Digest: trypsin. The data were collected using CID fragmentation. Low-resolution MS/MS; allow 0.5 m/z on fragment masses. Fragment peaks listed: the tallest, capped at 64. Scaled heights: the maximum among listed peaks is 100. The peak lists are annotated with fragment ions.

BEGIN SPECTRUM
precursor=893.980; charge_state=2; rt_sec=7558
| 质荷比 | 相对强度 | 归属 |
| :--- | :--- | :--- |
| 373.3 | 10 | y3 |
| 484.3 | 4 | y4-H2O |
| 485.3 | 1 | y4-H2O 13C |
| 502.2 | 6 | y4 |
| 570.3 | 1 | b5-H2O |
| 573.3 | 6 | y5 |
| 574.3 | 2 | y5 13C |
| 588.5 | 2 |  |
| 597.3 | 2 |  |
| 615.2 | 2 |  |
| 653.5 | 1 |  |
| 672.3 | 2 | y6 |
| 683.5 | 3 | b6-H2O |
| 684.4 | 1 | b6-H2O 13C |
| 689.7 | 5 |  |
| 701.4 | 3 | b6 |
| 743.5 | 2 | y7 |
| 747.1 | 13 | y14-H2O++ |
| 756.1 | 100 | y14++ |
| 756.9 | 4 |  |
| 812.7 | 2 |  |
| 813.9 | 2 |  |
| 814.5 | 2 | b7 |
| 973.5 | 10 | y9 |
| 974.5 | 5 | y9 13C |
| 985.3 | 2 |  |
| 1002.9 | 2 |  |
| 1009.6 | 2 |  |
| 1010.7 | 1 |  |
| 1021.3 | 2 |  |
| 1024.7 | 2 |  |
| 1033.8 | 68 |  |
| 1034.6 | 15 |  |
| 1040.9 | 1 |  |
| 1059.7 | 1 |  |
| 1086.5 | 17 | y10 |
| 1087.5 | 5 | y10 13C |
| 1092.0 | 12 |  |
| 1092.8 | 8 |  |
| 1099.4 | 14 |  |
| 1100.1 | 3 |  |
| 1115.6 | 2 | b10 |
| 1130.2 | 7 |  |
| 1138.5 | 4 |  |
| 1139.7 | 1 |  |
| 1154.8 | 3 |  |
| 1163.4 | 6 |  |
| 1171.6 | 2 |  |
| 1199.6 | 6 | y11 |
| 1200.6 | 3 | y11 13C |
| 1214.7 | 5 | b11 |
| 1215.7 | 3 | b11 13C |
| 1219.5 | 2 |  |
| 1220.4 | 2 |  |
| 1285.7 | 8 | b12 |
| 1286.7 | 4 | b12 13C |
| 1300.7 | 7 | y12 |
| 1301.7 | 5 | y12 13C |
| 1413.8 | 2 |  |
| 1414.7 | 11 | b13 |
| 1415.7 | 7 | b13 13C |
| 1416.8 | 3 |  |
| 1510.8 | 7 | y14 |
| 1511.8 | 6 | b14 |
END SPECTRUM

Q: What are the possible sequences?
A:
- YIPLTILDDAVAEPEK (99%)

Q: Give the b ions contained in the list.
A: b6, b7, b10, b11, b12, b13 and b14.

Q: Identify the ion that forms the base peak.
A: The ion y14++ accounts for m/z 756.1: the last 14 residues (PLTILDDAVAEPEK), charge 2+.